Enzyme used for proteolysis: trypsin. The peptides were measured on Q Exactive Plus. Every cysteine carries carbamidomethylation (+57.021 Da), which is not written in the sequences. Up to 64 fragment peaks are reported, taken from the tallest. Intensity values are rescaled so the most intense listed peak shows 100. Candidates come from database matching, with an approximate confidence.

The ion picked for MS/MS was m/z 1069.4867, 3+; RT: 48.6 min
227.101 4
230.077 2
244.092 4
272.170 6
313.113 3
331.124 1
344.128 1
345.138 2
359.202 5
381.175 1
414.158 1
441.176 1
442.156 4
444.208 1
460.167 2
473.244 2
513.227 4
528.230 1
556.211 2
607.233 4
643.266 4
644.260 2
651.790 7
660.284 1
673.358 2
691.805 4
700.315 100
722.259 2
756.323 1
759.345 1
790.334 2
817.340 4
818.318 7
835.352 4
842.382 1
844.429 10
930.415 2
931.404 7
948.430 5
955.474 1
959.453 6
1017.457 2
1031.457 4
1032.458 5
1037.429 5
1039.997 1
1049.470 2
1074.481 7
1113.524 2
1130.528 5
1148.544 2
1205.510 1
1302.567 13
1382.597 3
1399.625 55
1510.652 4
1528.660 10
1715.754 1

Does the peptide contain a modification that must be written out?
No, none to report.

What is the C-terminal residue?
The residue is arginine (R).

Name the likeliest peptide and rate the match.
DNTEFDLLTVNETSVEPPMDDGNSLNSPR [high, 99%]

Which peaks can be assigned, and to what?
int(EP) 227.101
b2 230.077
int(NE) 244.092
y2 272.170
b3-H2O 313.113
b3 331.124
int(PMD) 344.128
int(NTE) 345.138
y3 359.202
int(PPMD) 441.176
b4-H2O 442.156
int(TVNE) 444.208
b4 460.167
y4 473.244
b5 607.233
y12-NH3^2 643.266
y12^2 651.790
y6 673.358
y13-NH3^2 691.805
y13^2 700.315
b6 722.259
y14-NH3^2 756.323
b7-H2O 817.340
b7-NH3 818.318
b7 835.352
y8 844.429
b8-H2O 930.415
b8-NH3 931.404
b8 948.430
y9 959.453
b9-H2O 1031.457
b9-NH3 1032.458
b9 1049.470
y10 1074.481
b10-H2O 1130.528
b10 1148.544
y11 1205.510
y12 1302.567
y13-NH3 1382.597
y13 1399.625
y14-H2O 1510.652
y14 1528.660